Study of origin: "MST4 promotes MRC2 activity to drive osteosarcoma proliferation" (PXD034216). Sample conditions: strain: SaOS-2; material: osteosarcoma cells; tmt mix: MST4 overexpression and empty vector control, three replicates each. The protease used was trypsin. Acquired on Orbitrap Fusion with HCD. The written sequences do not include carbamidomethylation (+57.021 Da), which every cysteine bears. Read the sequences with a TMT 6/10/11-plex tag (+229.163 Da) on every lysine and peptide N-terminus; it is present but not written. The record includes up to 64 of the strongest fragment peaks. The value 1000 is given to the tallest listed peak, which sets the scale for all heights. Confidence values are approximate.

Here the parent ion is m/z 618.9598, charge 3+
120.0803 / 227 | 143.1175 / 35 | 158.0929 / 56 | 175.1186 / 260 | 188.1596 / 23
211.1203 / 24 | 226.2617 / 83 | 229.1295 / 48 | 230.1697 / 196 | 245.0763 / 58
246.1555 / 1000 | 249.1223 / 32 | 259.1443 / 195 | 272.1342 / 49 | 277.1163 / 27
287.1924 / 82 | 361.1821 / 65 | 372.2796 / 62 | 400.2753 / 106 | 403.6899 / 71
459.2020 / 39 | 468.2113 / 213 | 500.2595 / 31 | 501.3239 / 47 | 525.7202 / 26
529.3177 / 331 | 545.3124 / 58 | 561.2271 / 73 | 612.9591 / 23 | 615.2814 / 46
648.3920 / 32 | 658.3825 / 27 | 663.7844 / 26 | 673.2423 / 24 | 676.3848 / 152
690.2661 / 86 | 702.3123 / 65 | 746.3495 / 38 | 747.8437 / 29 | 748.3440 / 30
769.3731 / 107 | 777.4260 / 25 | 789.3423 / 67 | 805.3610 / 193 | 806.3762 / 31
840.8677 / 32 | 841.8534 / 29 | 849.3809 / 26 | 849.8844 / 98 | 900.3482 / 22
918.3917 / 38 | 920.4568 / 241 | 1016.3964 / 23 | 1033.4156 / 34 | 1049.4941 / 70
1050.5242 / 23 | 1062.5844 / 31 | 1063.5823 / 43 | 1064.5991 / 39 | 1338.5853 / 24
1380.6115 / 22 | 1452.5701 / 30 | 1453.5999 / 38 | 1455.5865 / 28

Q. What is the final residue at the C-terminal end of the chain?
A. Arginine, symbol R.

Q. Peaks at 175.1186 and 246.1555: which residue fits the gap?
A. That is a gap of 71.0369, so it matches alanine (A) (residue mass 71.0371).

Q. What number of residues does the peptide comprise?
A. 14 amino acid residues.

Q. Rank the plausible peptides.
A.
* GIEFEDESSDRDAR (0.99)

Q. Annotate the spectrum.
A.
* 120.0803 = immonium F
* 158.0929 = y1-17
* 175.1186 = y1
* 229.1295 = y2-17
* 230.1697 = intact tag
* 245.0763 = internal-ED
* 246.1555 = y2
* 249.1223 = internal-EF-28
* 259.1443 = y4^2
* 272.1342 = internal-DR
* 277.1163 = internal-EF
* 287.1924 = b1
* 361.1821 = y3
* 372.2796 = a2
* 400.2753 = b2
* 403.6899 = y7^2
* 459.2020 = y8-18^2
* 468.2113 = y8^2
* 500.2595 = y4-17
* 501.3239 = a3
* 525.7202 = y9^2
* 529.3177 = b3
* 612.9591 = parent-18^3
* 615.2814 = y5-17
* 648.3920 = a4
* 658.3825 = b4-18
* 663.7844 = y11^2
* 676.3848 = b4
* 702.3123 = y6-17
* 747.8437 = b11^2
* 748.3440 = b11^2 iso1
* 789.3423 = y7-17
* 805.3610 = b12^2
* 806.3762 = y7
* 918.3917 = y8-17
* 920.4568 = b6
* 1033.4156 = y9-17
* 1049.4941 = b7
* 1338.5853 = b10
* 1455.5865 = y12

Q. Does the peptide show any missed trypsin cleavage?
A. 1 found, after R11.

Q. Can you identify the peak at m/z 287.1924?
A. m/z 287.1924, ion b1, the first residue (G), charge 1+.